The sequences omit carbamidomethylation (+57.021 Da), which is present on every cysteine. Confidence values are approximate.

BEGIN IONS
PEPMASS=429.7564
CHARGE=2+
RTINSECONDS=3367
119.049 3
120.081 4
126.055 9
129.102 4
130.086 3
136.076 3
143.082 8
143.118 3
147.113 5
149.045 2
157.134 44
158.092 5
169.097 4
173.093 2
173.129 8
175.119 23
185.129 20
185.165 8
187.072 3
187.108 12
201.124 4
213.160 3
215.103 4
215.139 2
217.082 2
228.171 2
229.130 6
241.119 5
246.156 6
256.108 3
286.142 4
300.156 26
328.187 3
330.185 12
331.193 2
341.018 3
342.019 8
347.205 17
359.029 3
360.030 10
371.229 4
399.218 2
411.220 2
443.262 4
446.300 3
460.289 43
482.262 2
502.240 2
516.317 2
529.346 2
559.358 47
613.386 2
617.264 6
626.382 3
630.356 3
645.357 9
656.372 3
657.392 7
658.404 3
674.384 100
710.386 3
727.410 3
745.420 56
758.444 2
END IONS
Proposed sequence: LADVLTAR
Probability: 99%
Other contenders: none
Chemical formula: C37H67N11O12
Calculated mass: 857.4971 Da
Mass error: +1.4 ppm
Bond coverage: 7 of 7
Taxon: Mycobacterium tuberculosis
Matched peaks:
* 674.384 = y6
* 745.420 = y7
* 559.358 = y5
* 157.134 = a2
* 460.289 = y4
* 300.156 = b3
* 175.119 = y1
* 185.129 = b2
* 347.205 = y3
* 187.108 = DV-CO internal
* 185.165 = VL-CO internal
* 246.156 = y2
* 229.130 = y2-NH3
* 158.092 = y1-NH3
* 215.103 = DV internal
* 286.142 = ADV internal
* 443.262 = y4-NH3
* 328.187 = DVL internal
* 213.160 = VL internal
* 187.072 = AD internal
* 727.410 = y7-H2O
* 656.372 = y6-H2O
* 215.139 = LT internal
* 173.093 = TA internal

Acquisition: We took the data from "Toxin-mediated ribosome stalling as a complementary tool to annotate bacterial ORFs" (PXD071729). The sample derives from Mycobacterium tuberculosis H37Rv. Peptides were produced with trypsin as the protease. What were the spectra measured on? Orbitrap Eclipse.